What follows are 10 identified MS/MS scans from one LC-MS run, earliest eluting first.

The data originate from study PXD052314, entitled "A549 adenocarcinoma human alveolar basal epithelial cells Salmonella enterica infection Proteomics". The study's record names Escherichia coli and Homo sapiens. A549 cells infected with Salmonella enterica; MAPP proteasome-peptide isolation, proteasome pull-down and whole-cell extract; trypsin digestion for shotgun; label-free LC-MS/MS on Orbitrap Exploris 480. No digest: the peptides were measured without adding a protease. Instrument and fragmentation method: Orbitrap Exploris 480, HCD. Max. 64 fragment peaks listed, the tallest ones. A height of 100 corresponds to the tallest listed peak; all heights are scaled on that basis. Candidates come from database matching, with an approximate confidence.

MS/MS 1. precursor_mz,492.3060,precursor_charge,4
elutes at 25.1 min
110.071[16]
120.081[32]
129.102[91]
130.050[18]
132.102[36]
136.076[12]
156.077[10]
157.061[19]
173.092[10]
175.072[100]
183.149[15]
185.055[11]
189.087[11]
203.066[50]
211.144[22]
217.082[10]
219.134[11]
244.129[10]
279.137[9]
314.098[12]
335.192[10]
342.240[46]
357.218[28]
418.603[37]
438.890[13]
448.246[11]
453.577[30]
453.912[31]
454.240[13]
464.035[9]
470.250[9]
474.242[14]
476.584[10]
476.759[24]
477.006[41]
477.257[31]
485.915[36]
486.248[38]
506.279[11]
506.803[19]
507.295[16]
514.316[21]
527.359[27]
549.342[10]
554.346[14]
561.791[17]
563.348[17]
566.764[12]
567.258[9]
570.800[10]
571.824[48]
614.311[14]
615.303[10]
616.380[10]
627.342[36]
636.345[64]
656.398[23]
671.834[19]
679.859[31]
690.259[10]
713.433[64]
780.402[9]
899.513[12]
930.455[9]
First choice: RRQLDKSKLKPGTRVAL
Confidence: good
Modifications: none | Backbone bonds with an ion: 7 of 16 | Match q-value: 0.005 | Measured neutral mass: 1965.195 Da
Assignments: y1 = 132.10, b5²⁺ = 335.19, y7²⁺ = 357.22, b10³⁺ = 418.60, b8²⁺ = 506.80, b4 = 554.35, b9²⁺ = 563.35, y6 = 616.38, y7 = 713.43
Likely co-fragmented peptide: DSEDKDKEGKPLL, charge 3, m/z 491.92; its peaks: b2 = 203.07, y3 = 342.24, y5 = 527.36, y6 = 656.40, b6 = 690.26

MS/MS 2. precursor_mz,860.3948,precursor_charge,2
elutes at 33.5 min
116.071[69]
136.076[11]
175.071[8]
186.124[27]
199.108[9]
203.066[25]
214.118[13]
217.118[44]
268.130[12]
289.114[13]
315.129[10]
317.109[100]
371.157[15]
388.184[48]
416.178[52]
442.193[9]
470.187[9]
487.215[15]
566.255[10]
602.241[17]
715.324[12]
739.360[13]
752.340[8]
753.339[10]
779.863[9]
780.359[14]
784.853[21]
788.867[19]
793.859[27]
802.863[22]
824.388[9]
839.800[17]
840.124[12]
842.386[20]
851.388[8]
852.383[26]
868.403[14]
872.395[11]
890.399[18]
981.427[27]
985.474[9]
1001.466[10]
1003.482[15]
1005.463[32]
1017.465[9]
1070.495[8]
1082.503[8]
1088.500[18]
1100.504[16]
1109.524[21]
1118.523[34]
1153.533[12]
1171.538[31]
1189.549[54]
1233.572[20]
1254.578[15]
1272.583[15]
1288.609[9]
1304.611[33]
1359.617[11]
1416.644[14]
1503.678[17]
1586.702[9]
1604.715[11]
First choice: SDNVADLHEKYSGSTP
Confidence: firm
Modifications: none | Backbone bonds with an ion: 14 of 15 | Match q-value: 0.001 | Measured neutral mass: 1718.775 Da
Assignments: y1 = 116.07, Imm-Y = 136.08, a2 = 175.07, internal-NV-CO = 186.12, y2-H2O = 199.11, b2 = 203.07, internal-NV = 214.12, y2 = 217.12, a3 = 289.11, b3 = 317.11, a4 = 388.18, b4 = 416.18, b5-NH3 = 470.19, b5 = 487.22, b6 = 602.24, b7 = 715.32, y7 = 739.36, b14²⁺ = 752.34, b15-H2O²⁺ = 793.86, b15²⁺ = 802.86, a8 = 824.39, precursor-H2O²⁺ = 851.39, b8 = 852.38, y8 = 868.40, b9 = 981.43, y9 = 1005.46, b10 = 1109.52, y11 = 1233.57, b11-H2O = 1254.58, b11 = 1272.58, y12 = 1304.61, b12 = 1359.62, b13 = 1416.64, b14 = 1503.68, b15-H2O = 1586.70, b15 = 1604.72

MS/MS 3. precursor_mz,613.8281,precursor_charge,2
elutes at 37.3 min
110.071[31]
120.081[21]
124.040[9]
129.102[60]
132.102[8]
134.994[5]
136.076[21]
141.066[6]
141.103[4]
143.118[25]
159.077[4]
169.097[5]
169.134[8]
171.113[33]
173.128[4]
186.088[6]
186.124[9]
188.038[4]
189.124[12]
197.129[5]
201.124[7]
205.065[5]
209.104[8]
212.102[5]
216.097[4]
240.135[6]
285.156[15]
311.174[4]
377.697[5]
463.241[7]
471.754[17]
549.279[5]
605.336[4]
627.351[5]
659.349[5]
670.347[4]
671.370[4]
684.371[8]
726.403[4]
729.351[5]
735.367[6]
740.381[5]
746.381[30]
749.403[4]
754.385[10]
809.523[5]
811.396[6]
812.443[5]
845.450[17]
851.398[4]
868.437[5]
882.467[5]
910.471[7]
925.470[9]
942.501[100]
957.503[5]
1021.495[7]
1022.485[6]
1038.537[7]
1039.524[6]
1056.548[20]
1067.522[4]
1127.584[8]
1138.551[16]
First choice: VANPVSRDAQGL
Confidence: firm
Modifications: none | Backbone bonds with an ion: 9 of 11 | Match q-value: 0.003 | Measured neutral mass: 1225.642 Da
Assignments: y1 = 132.10, a2 = 143.12, internal-PV-CO = 169.13, b2 = 171.11, internal-AN = 186.09, y2 = 189.12, internal-PV = 197.13, internal-NP = 212.10, b3 = 285.16, internal-NPV = 311.17, y9-NH3²⁺ = 463.24, y9²⁺ = 471.75, y6 = 659.35, y7-NH3 = 729.35, y7 = 746.38, y8 = 845.45, b9 = 910.47, y9-NH3 = 925.47, y9 = 942.50, b10 = 1038.54, y10-NH3 = 1039.52, y10 = 1056.55, y11 = 1127.58

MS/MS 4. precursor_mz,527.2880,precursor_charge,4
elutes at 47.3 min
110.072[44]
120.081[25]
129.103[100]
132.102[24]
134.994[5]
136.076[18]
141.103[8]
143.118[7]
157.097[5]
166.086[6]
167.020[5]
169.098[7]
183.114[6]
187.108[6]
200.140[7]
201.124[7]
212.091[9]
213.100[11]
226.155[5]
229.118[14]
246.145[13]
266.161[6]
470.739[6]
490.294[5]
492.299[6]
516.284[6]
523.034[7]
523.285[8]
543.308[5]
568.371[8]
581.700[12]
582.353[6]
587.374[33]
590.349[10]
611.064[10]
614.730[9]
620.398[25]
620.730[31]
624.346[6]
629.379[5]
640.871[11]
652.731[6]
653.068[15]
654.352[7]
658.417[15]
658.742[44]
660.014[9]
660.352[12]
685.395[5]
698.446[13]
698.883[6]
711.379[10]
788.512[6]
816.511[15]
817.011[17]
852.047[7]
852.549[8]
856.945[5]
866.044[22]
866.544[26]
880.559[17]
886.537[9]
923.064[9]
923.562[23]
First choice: KHKSETDTSLIRGLVLDHG
Confidence: good
Modifications: none | Backbone bonds with an ion: 9 of 18 | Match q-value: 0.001 | Measured neutral mass: 2105.123 Da
Assignments: Imm-H = 110.07, y2 = 213.10, b2 = 266.16, y9²⁺ = 490.29, precursor-NH3⁴⁺ = 523.03, precursor-NH3⁴⁺ M+1 = 523.29, y11²⁺ = 590.35, y12²⁺ = 640.87, y18³⁺ = 660.01, y18³⁺ M+1 = 660.35, b12²⁺ = 698.88, b6 = 711.38, y16²⁺ = 856.95

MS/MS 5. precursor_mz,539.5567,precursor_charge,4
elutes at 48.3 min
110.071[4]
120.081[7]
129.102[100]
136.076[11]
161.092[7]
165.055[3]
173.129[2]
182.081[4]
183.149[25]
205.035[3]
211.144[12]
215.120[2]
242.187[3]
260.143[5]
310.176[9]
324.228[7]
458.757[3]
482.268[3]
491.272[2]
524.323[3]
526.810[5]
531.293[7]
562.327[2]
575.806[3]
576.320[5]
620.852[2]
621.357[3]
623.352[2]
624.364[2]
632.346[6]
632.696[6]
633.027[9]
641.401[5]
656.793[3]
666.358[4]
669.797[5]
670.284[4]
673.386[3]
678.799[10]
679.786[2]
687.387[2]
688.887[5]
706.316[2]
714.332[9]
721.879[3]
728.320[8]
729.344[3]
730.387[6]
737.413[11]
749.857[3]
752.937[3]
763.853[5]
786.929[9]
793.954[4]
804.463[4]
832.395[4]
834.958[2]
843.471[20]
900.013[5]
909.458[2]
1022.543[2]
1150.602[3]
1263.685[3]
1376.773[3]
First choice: MKPILLQGHERSITQIKY
Confidence: good
Modifications: none | Backbone bonds with an ion: 8 of 17 | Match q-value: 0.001 | Measured neutral mass: 2154.198 Da
Assignments: Imm-H = 110.07, Imm-Y = 136.08, y1 = 182.08, b2 = 260.14, y2 = 310.18, internal-PIL = 324.23, y16³⁺ = 632.70, y16³⁺ M+1 = 633.03, y11²⁺ = 666.36, y12-NH3²⁺ = 721.88, y12²⁺ = 730.39, y13²⁺ = 786.93, y14-NH3²⁺ = 834.96, y14²⁺ = 843.47, y15²⁺ = 900.01

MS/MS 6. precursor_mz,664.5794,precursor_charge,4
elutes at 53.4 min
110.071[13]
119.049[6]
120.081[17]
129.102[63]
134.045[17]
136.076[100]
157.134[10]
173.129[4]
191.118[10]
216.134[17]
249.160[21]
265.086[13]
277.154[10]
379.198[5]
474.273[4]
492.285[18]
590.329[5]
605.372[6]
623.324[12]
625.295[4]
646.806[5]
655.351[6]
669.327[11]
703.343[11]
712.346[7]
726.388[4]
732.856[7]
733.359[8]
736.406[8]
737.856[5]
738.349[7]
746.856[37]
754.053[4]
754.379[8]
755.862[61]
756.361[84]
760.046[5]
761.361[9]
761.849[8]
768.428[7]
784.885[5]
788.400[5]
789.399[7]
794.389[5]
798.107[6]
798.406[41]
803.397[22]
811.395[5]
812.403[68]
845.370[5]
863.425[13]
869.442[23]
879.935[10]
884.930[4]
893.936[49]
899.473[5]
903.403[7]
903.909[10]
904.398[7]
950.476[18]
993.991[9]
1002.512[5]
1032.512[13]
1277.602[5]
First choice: AFKKDTGDTRESSSIYISKYLMD
Confidence: firm
Modifications: none | Backbone bonds with an ion: 11 of 22 | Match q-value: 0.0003 | Measured neutral mass: 2654.288 Da
Assignments: Imm-F = 120.08, y1 = 134.05, Imm-Y = 136.08, a2 = 191.12, internal-SK = 216.13, internal-IY-CO = 249.16, y2 = 265.09, internal-IY = 277.15, internal-SKY = 379.20, internal-YISK = 492.29, b5 = 590.33, y5 = 669.33, b13-H2O²⁺ = 703.34, b13²⁺ = 712.35, y6-H2O = 738.35, b14-H2O²⁺ = 746.86, b14²⁺ = 755.86, y6 = 756.36, b20³⁺ = 760.05, b15-H2O²⁺ = 803.40, b15²⁺ = 812.40, b8 = 863.43, y7 = 869.44, b16-H2O²⁺ = 884.93, b16²⁺ = 893.94, b17²⁺ = 950.48, b18²⁺ = 993.99, y8 = 1032.51

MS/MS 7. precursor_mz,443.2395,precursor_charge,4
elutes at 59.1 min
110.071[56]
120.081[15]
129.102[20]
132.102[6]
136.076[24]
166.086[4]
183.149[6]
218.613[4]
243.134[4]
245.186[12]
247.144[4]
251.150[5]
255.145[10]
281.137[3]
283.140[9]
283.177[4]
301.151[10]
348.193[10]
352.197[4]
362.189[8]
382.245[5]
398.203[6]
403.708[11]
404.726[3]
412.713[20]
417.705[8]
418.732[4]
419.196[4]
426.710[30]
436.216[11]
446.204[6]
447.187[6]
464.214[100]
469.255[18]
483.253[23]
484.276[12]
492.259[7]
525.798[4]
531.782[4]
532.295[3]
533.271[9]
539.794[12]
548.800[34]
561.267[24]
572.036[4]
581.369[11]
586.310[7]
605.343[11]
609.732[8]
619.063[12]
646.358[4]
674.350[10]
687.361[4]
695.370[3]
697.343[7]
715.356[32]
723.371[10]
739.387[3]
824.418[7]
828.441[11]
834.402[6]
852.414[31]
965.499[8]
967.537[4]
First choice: KGDYPLEAVRMQHLI
Confidence: firm
Modifications: none | Backbone bonds with an ion: 8 of 14 | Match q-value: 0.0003 | Measured neutral mass: 1768.929 Da
Assignments: Imm-H = 110.07, y1 = 132.10, Imm-Y = 136.08, internal-LE = 243.13, y2 = 245.19, y4-NH3²⁺ = 247.14, internal-HL = 251.15, b5²⁺ = 281.14, b3-H2O = 283.14, b3 = 301.15, y3 = 382.25, a4 = 436.22, b4-H2O = 446.20, b4-NH3 = 447.19, b4 = 464.21, y8²⁺ = 484.28, a5 = 533.27, y9-H2O²⁺ = 539.79, y9²⁺ = 548.80, b5 = 561.27, y10²⁺ = 605.34, a6 = 646.36, b6 = 674.35

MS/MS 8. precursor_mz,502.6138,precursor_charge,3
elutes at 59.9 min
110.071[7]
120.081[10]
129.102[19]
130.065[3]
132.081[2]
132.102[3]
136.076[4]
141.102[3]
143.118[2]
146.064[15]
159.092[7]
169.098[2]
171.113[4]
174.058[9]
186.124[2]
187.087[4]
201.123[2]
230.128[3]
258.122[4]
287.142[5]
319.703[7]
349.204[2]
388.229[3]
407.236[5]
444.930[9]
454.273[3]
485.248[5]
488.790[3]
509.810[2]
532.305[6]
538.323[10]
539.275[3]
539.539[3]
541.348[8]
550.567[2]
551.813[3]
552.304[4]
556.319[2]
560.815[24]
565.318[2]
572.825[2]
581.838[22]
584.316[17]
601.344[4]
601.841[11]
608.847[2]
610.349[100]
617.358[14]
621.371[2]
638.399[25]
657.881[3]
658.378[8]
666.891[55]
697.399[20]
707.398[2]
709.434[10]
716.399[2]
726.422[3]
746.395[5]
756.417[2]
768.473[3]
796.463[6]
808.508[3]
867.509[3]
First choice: [+42.0106]-MLGSGFKAERLRV
Confidence: good
Modifications: acetylation on the N-terminus | Backbone bonds with an ion: 5 of 12 | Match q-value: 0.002 | Measured neutral mass: 1504.820 Da
Assignments: Imm-F = 120.08, internal-LG-CO = 143.12, a1 = 146.06, internal-LG = 171.11, b1 = 174.06, b2 = 287.14, y10³⁺ = 388.23, y11³⁺ = 407.24, y12³⁺ = 444.93, y8²⁺ = 509.81, y9²⁺ = 538.32, y10²⁺ = 581.84, y11-H2O²⁺ = 601.34, y11-NH3²⁺ = 601.84, y11²⁺ = 610.35, y12-H2O²⁺ = 657.88, y12-NH3²⁺ = 658.38, y12²⁺ = 666.89, y6-NH3 = 726.42

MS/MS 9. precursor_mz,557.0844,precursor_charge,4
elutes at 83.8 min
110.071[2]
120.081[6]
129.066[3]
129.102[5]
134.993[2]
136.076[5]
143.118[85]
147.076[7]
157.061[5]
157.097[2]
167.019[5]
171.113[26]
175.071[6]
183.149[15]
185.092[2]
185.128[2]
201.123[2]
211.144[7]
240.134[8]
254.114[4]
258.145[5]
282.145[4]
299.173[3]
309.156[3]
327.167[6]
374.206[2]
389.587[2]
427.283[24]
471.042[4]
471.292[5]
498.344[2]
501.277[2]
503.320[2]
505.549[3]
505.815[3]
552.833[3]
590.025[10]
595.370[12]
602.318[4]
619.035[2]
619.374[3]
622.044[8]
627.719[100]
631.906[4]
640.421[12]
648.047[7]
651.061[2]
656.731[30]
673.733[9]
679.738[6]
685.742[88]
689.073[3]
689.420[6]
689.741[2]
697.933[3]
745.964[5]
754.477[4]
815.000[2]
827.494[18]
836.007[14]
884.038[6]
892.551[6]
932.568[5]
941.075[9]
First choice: GLSSPIYIDLRGIVSRPRLL
Confidence: firm
Modifications: none | Backbone bonds with an ion: 10 of 19 | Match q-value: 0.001 | Measured neutral mass: 2224.308 Da
Assignments: Imm-Y = 136.08, a2 = 143.12, internal-SS-CO = 147.08, internal-SS-H2O = 157.06, internal-SP-CO = 157.10, b2 = 171.11, internal-SS = 175.07, internal-PI-CO = 183.15, internal-SP = 185.09, internal-LS = 201.12, internal-PI = 211.14, b3-H2O = 240.13, b3 = 258.15, b4-H2O = 327.17, internal-PIY = 374.21, y10³⁺ = 389.59, y11³⁺ = 427.28, y4 = 498.34, y13³⁺ = 503.32, precursor-NH3⁴⁺ = 552.83, y15³⁺ = 595.37, internal-PIYID = 602.32, y16³⁺ = 627.72, y11-NH3²⁺ = 631.91, y11²⁺ = 640.42, y17³⁺ = 656.73, y18³⁺ = 685.74, y12-NH3²⁺ = 689.42, y12²⁺ = 697.93, y13-NH3²⁺ = 745.96, y13²⁺ = 754.48, y14-NH3²⁺ = 827.49, y14²⁺ = 836.01, y15-NH3²⁺ = 884.04, y15²⁺ = 892.55, y16-NH3²⁺ = 932.57, y16²⁺ = 941.08

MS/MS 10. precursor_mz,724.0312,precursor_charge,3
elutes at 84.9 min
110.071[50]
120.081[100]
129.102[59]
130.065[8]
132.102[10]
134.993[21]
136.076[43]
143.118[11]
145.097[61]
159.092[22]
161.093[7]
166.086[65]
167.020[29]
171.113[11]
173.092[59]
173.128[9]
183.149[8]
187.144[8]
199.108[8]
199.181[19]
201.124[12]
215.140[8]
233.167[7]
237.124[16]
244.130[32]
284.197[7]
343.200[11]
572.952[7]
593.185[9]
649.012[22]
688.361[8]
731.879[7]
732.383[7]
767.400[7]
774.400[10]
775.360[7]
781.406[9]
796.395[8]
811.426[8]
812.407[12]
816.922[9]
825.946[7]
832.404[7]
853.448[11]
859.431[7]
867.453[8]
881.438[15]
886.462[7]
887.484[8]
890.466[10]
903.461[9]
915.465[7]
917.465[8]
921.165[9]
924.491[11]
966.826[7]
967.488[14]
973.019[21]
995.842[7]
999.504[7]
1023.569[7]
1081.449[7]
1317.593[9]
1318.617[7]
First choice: TAAVIFLHGLGDTGHGWAEAF
Confidence: good
Modifications: none | Backbone bonds with an ion: 8 of 20 | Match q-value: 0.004 | Measured neutral mass: 2169.072 Da
Assignments: Imm-H = 110.07, Imm-F = 120.08, internal-AV-CO = 143.12, a2 = 145.10, Imm-W = 159.09, y1 = 166.09, internal-AV = 171.11, b2 = 173.09, y2 = 237.12, b3 = 244.13, internal-AVI = 284.20, b4 = 343.20, b16²⁺ = 774.40, y15-H2O²⁺ = 775.36, b17²⁺ = 867.45, b19²⁺ = 967.49, y19²⁺ = 999.50, y13 = 1317.59